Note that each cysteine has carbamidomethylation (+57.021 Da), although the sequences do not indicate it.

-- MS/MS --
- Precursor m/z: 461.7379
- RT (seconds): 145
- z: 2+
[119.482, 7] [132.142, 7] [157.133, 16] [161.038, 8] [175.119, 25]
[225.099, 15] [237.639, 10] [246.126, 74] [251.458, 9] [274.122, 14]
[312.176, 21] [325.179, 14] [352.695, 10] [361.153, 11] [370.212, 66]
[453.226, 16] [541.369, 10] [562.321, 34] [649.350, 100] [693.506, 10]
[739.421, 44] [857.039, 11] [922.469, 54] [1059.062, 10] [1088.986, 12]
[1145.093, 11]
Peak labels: [(175.119, "y1 +R"), (312.176, "y2 +H"), (562.321, "y4 +HL"), (649.350, "y5 +S"), (325.179, "y5++"), (274.122, "b2 +CI"), (361.153, "b3 +S"), (246.126, "a2"), (453.226, "parent-NH3++"), (922.469, "parent"), (225.099, "int(SH)")]
Peptide candidates:
#1 CISHLHR: 95%
PTMs: only the fixed ones
Molecular formula: C38H63N15O10S
Monoisotopic mass: 921.4603 Da
Measured neutral mass: 921.461 Da
Residues the ladder does not order: C1-I2, H4-L5

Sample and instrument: Enzyme: trypsin. For these measurements the instrument was Orbitrap Fusion Lumos.